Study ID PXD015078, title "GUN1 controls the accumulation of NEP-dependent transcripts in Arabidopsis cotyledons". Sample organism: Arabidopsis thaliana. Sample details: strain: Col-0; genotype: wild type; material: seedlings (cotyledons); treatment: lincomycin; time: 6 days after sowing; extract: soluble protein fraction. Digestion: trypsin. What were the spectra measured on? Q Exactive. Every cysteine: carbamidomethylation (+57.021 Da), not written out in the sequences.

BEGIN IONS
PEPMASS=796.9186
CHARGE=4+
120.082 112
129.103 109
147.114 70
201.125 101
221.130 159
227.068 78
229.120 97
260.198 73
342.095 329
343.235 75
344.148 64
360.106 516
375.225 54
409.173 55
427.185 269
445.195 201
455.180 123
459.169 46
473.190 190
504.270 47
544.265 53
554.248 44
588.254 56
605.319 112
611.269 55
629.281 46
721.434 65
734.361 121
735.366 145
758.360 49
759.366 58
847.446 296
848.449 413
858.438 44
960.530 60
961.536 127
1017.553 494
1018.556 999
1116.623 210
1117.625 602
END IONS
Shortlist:
* TFNQVEIKPEM[Oxidation]IGHYLAEFSISYKPVK, probability 0.60
Observed mass: 3183.645 Da
Fragment ions: {"147.11": "y1", "343.24": "y3", "721.43": "y6", "960.53": "b8", "129.10": "y1-H2O", "221.13": "a2", "120.08": "imm. F"}